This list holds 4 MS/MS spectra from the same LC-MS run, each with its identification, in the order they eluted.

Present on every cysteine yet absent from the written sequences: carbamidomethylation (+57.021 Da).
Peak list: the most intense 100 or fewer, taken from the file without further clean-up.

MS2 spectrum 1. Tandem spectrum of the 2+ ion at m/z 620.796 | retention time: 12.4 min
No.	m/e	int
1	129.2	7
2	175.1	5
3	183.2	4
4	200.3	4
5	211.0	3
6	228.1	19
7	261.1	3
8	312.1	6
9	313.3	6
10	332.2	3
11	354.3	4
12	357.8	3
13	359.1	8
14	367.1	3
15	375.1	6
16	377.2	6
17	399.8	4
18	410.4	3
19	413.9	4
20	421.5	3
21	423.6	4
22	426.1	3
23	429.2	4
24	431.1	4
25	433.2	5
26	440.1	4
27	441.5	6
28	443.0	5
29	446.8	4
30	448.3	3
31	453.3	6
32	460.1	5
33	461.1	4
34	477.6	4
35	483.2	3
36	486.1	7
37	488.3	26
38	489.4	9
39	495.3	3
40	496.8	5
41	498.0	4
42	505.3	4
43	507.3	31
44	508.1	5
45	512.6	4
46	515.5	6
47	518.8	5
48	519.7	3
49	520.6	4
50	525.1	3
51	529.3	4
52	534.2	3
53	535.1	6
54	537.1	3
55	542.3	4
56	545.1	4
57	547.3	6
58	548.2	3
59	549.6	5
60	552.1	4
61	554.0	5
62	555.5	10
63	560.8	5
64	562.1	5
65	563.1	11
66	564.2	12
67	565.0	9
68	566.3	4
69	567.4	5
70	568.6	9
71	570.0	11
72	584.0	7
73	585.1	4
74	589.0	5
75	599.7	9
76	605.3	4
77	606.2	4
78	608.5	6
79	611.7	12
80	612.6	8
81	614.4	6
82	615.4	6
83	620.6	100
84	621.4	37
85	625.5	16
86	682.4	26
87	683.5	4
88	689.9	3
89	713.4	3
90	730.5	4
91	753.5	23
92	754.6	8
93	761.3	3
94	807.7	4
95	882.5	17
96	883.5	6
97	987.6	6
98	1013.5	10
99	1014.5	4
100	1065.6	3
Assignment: INMEAGHGGAAGR (prob. 0.99)
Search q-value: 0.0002
Peak identities: 175.1 is y1, 200.3 is a2, 228.1 is b2, 359.1 is b3, 431.1 is y5, 488.3 is b4 or y6, 507.3 is y11^2, 542.3 is b5-NH3, 564.2 is y12^2, 611.7 is parent-H2O^2, 625.5 is y7, 682.4 is y8, 683.5 is y8+i, 753.5 is y9, 754.6 is y9+i, 882.5 is y10, 883.5 is y10+i, 1013.5 is y11, 1014.5 is y11+i

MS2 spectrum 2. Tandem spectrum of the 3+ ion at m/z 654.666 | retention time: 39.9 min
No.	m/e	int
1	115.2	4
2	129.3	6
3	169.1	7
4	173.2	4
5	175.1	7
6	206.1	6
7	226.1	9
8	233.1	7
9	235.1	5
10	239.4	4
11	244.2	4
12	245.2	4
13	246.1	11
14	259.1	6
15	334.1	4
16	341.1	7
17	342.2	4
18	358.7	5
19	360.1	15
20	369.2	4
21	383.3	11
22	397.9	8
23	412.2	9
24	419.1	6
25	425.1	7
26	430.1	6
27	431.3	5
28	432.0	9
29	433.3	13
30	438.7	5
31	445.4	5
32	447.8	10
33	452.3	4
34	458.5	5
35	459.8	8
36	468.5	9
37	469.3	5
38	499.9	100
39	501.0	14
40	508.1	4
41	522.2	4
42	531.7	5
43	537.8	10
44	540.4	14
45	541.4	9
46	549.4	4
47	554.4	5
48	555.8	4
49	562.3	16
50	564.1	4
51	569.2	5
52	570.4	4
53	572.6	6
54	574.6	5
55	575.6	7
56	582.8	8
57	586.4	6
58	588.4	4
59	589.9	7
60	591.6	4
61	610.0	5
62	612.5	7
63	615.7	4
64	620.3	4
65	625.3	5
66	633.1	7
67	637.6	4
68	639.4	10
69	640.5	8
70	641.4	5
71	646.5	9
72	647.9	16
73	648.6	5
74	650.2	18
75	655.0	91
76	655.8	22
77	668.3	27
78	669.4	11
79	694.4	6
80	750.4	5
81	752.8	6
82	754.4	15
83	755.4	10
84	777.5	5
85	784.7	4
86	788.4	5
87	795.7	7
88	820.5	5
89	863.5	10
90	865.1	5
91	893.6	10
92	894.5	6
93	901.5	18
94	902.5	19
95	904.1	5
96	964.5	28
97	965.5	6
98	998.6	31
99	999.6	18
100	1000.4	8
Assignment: VTSHGSVPAGAPFDVEHVR (prob. 0.99)
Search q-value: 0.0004
Peak identities: 175.1 is y1, 383.3 is b8^2, 499.9 is y8^2, 540.4 is y4, 569.2 is b6, 639.4 is y5, 647.9 is y12^2, 668.3 is b7, 669.4 is b7+i, 754.4 is y6, 893.6 is b10, 901.5 is y7, 964.5 is b11, 965.5 is b11+i, 998.6 is y8, 999.6 is y8+i

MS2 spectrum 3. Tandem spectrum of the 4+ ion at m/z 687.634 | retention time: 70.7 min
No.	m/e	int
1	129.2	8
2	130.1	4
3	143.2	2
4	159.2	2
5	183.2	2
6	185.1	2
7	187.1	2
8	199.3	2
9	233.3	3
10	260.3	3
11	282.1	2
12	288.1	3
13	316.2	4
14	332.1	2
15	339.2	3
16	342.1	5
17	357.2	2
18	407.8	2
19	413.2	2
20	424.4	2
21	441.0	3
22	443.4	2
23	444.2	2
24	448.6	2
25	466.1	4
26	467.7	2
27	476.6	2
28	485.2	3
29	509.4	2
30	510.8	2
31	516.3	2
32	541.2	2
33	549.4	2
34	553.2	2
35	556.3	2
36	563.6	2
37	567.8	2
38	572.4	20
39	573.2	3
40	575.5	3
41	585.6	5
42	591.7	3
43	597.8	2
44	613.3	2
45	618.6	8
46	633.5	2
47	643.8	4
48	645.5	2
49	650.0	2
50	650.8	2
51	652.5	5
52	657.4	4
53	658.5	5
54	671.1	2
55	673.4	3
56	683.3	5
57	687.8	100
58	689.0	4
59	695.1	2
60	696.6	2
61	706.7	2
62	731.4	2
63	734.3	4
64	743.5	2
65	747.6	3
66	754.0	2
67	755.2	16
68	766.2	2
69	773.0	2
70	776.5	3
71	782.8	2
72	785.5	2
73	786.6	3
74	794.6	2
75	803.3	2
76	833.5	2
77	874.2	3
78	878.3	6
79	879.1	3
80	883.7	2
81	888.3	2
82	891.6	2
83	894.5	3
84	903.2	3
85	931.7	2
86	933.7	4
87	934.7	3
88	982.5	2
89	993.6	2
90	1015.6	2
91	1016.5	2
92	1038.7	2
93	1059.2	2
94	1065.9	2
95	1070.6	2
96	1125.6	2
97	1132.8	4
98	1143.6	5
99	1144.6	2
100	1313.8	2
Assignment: AATLKPIAQVAEKLGIPDEALHNYGK (prob. 0.99)
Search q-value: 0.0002
Peak identities: 129.2 is y1-H2O, 143.2 is b2, 357.2 is b4, 485.2 is b5, 572.4 is y10^2, 683.3 is parent-H2O^4, 731.4 is y6, 755.2 is y21^3, 803.3 is b16^2, 878.3 is y16^2, 894.5 is b9, 993.6 is b10, 1065.9 is b21^2, 1143.6 is y10, 1144.6 is y10+i, 1313.8 is y12

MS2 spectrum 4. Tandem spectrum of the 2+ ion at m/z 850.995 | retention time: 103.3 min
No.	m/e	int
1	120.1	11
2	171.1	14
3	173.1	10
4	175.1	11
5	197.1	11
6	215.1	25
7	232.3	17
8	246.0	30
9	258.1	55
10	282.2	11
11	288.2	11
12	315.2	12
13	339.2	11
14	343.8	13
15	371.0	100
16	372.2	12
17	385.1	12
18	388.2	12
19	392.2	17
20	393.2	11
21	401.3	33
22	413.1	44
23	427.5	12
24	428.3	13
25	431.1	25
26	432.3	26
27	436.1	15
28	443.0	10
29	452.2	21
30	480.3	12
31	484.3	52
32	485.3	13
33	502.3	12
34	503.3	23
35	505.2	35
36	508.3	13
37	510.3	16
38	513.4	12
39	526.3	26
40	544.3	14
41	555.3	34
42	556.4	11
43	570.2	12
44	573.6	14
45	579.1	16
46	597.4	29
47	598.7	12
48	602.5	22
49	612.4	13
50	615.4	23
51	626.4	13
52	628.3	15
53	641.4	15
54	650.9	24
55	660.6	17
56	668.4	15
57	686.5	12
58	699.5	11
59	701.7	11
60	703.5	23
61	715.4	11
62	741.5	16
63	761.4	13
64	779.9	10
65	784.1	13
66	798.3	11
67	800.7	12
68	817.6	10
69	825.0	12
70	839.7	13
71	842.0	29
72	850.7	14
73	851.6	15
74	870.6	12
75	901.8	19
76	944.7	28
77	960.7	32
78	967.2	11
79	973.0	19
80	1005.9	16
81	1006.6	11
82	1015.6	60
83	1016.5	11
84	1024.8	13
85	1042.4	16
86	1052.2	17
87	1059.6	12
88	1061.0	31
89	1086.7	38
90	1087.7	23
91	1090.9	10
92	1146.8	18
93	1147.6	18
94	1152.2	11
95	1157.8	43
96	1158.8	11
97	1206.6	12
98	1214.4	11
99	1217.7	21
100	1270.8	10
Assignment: TDLTLAAAQTLVATALK (prob. 0.99)
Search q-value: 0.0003
Peak identities: 431.1 is b4, 432.3 is y4, 503.3 is y5, 526.3 is b5-H2O, 544.3 is b5, 597.4 is b6-H2O, 602.5 is y6, 615.4 is b6, 668.4 is b7-H2O, 686.5 is b7 or y14^2, 715.4 is y7, 800.7 is y16^2, 842.0 is parent-H2O^2, 944.7 is y9, 1015.6 is y10, 1016.5 is y10+i, 1086.7 is y11, 1087.7 is y11+i, 1157.8 is y12, 1158.8 is y12+i, 1270.8 is y13

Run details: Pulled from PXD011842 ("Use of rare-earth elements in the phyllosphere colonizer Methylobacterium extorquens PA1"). The biological source of the sample is Methylorubrum extorquens PA1. Sample details: strain: PA1; material: bacterial cells. The sample was digested using trypsin. Instrument: Orbitrap Fusion; fragmentation: HCD. MS2 resolution: low (0.5 m/z tolerance).